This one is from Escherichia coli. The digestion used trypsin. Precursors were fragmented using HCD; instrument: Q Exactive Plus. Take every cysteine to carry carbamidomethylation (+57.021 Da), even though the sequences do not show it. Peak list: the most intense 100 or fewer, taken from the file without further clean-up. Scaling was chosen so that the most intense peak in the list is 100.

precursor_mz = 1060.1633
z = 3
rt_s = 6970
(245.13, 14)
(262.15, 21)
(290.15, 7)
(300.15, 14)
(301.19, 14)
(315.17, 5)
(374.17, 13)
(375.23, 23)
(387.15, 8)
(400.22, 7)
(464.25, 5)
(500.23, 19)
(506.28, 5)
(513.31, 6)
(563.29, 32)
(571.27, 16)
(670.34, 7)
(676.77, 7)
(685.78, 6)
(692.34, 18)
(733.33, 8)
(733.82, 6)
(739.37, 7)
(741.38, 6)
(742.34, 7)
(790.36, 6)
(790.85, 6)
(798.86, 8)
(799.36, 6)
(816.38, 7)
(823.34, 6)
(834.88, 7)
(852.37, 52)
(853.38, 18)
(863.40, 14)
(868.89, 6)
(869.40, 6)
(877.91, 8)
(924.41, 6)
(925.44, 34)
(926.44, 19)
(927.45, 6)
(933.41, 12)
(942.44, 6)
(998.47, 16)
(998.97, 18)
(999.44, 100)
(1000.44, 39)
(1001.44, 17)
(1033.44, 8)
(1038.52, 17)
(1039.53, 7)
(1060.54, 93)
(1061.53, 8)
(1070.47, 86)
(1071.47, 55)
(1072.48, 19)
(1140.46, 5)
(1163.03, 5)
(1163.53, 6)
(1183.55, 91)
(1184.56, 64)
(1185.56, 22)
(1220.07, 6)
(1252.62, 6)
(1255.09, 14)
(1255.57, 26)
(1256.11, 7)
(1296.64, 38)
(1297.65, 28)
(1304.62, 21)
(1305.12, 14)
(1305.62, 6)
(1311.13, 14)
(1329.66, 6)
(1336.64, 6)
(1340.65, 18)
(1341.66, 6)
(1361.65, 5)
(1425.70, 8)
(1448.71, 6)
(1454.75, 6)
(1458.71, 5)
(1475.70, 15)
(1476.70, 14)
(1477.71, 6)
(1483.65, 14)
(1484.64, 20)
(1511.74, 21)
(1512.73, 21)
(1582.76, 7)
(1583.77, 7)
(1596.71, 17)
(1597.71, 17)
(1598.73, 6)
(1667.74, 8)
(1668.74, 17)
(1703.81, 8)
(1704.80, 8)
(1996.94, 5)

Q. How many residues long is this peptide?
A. 28 residues long.

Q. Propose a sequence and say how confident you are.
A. MREGEGYTTDETLLASQILAFCEGMLSR
How sure: 99%

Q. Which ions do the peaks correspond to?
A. y8 (999.44) | y10 (1183.55) | y9 (1070.47) | y10 isotope (1184.56) | y9 isotope (1071.47) | y7 (852.37) | y8 isotope (1000.44) | y11 (1296.64) | y5 (563.29) | y11 isotope (1297.65) | y3 (375.23) | y10 2nd isotope (1185.56) | y13 (1511.74) | y13 isotope (1512.73) | y2 (262.15) | y8^2 (500.23) | y9 2nd isotope (1072.48) | b18^2 isotope (998.97) | y6 (692.34) | y7 isotope (853.38) | y8 2nd isotope (1001.44) | b14 (1596.71) | b14 isotope (1597.71) | b18^2 (998.47) | b13 (1483.65) | y2-NH3 (245.13) | b17-NH3^2 (933.41) | b16^2 (877.91) | b13-H2O^2 (733.33) | b15 (1667.74) | b14^2 (798.86) | y14 (1582.76) | y14 isotope (1583.77) | b12-H2O^2 (676.77) | int LASQ (400.22) | b16-H2O^2 (868.89) | b12^2 (685.78) | b16-H2O^2 isotope (869.40) | b14^2 isotope (799.36) | b7 (823.34) | b13-H2O^2 isotope (733.82) | b14-NH3^2 (790.36) | b10 (1140.46) | y4 (506.28)